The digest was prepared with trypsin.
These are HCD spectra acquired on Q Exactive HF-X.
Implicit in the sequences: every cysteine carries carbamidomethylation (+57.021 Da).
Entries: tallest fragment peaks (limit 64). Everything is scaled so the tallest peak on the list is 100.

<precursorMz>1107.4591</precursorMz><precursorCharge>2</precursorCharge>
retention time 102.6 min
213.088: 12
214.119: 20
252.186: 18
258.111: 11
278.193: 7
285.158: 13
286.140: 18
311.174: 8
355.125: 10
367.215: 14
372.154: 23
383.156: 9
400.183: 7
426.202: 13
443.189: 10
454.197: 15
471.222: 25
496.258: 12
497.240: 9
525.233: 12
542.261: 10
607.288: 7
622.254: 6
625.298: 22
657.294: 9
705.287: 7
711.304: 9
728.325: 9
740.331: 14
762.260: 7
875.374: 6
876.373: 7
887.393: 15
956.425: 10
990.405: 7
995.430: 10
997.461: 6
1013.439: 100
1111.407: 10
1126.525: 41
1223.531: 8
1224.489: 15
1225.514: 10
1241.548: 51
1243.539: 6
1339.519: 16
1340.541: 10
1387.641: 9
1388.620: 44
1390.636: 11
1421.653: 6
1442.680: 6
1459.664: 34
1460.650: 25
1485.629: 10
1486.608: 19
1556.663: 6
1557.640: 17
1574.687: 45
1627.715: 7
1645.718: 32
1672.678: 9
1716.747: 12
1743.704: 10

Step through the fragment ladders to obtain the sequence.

In neutral form, the 2+ precursor at m/z 1107.4591 has a mass of 2212.904 Da.

We read the y series from the C-terminus, starting from water plus a proton (19.018):
y 252.186: +233.168 = an unassigned stretch
y 367.215: +115.029 = D
y 496.258: +129.043 = E
y 625.298: +129.040 = E
y 740.331: +115.033 = D
y 887.393: +147.062 = F
y 1111.407: +224.014 = an unassigned stretch
y 1224.489: +113.082 = L/I
y 1339.519: +115.030 = D
y 1557.640: +218.121 = a gap consistent with A + F
y 1672.678: +115.038 = D
y 1743.704: +71.026 = A
The gap from the last y ion to the whole peptide (MH+) is 470.21, which corresponds to an unassigned stretch

With a proton (1.007) as the starting point, the b ladder from the N-terminus reads:
b 286.140: +285.133 = a gap consistent with E + R, or V + W
b 400.183: +114.043 = N
b 471.222: +71.039 = A
b 542.261: +71.039 = A
b 657.294: +115.033 = D
b 728.325: +71.031 = A
b 875.374: +147.049 = F
b 990.405: +115.031 = D

Combined: [285.133 Da]NAADAFDL[224.014 Da]FDEED[233.168 Da]. These steps give only the mass of each gap. L is written for L/I.

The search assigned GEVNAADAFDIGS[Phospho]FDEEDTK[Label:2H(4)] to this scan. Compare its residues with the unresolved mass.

GEV weighs 285.132, for the gap of 285.133.
GS[Phospho] weighs 224.020, for the gap of 224.014.
TK[Label:2H(4)] weighs 233.168, for the gap of 233.168.
The peptide's calculated mass is 2212.899 Da.

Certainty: almost certain, 99%
Fragment annotation: [(1013.439, "y9-H3PO4"), (1241.548, "y11-H3PO4"), (1574.687, "y14-H3PO4"), (1388.620, "y12-H3PO4"), (1126.525, "y10-H3PO4"), (1459.664, "y13-H3PO4"), (1645.718, "y15-H3PO4"), (471.222, "b5"), (372.154, "int. NAAD"), (625.298, "y5"), (214.119, "int. VN"), (1486.608, "y12"), (286.140, "b3"), (252.186, "y2"), (1557.640, "y13"), (1339.519, "y11"), (454.197, "b5-NH3"), (887.393, "y7"), (1224.489, "y10"), (367.215, "y3"), (740.331, "y6"), (285.158, "int. VNA"), (496.258, "y4"), (1716.747, "y16-H3PO4"), (525.233, "b6-NH3"), (258.111, "int. AAD"), (956.425, "y8-H3PO4"), (542.261, "b6"), (1111.407, "y9"), (1743.704, "y15"), (728.325, "b8"), (657.294, "b7"), (711.304, "b8-NH3"), (1672.678, "y14"), (383.156, "b4-NH3"), (400.183, "b4"), (607.288, "y5-H2O"), (990.405, "b10"), (876.373, "b9 13C"), (875.374, "b9")]